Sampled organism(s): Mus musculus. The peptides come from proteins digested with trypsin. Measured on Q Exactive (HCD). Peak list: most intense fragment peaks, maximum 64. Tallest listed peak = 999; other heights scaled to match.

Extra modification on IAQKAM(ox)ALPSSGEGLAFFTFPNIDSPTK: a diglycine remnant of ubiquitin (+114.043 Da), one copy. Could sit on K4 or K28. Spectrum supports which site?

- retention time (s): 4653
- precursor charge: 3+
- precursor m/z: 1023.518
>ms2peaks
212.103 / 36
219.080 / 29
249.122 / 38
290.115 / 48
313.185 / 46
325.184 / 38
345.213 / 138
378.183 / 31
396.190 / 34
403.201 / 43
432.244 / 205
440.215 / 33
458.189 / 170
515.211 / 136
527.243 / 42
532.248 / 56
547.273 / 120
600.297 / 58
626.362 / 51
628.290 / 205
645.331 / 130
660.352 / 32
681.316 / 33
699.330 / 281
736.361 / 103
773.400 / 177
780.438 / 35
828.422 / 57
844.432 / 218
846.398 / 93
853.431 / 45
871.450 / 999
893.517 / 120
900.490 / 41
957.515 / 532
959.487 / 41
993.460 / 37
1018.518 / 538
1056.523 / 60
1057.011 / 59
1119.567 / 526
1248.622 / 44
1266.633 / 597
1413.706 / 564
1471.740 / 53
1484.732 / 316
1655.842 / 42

y8 at 871.450, y11 at 1266.633 and y12 at 1413.706 can be matched with the modification on K4, but not with it on K28. K4 carries the modification: IAQK(gg)AM(ox)ALPSSGEGLAFFTFPNIDSPTK.

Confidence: confident, 99%
Explained peaks: y8 (871.450); y11 (1266.633); y12 (1413.706); y9 (1018.518); b8 (957.515); y10 (1119.567); y13 (1484.732); b7 (844.432); y4 (432.244); b6 (773.400); int. PSSGE (458.189); y3 (345.213); int. PSSGEG (515.211); b8-CH4SO (893.517); y5 (547.273); b14++ (736.361); y20++ (1056.523); b16++ (828.422); b5 (626.362); int. AM(ox)A (290.115); b3 (313.185); y8-H2O (853.431); y11-H2O (1248.622); int. AM(ox)AL (403.201); int. PNIDS (527.243); b16 (1655.842); int. PNI (325.184); int. FT (249.122); int. PN (212.103); b7-CH4SO (780.438); int. FFT (396.190); int. PNID (440.215); y6 (660.352); int. FFT-H2O (378.183); int. AM(ox) (219.080)